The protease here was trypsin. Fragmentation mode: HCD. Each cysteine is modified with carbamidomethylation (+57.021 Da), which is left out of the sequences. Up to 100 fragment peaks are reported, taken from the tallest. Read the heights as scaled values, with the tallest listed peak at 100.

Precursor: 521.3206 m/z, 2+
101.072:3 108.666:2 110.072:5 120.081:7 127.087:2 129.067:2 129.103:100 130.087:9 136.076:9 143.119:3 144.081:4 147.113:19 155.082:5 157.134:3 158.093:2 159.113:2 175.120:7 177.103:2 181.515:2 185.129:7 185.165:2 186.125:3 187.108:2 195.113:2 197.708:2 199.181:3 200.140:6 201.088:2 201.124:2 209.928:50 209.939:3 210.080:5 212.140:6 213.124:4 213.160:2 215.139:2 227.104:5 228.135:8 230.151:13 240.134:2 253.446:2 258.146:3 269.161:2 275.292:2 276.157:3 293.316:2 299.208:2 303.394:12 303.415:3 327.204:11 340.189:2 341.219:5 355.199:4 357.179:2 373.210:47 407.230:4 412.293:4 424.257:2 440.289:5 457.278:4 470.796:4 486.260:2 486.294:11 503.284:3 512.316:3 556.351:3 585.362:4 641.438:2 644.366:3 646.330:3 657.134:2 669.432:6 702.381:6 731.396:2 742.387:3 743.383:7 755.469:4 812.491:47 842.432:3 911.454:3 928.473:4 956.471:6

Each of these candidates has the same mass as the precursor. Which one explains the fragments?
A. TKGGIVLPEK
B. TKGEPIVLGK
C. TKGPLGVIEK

TKGGIVLPEK, choice A. Compare the matched b and y ions: 12 for A, 5 for B and 7 for C.

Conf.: 0.99
Explained peaks: 129.103 is y1-H2O | 812.491 is y8 | 373.210 is y3 | 147.113 is y1 | 230.151 is b2 | 327.204 is GGIV internal | 486.294 is y4 | 130.087 is y1-NH3 | 228.135 is GGI internal | 212.140 is b2-H2O | 669.432 is b7 | 755.469 is y7 | 470.796 is y9++ | 213.124 is b2-NH3 | 457.278 is b5 | 355.199 is y3-H2O | 585.362 is y5 | 258.146 is y2-H2O | 556.351 is b6 | 512.316 is prec-H2O++ | 276.157 is y2 | 340.189 is LPE internal | 641.438 is a7 | 269.161 is b3-H2O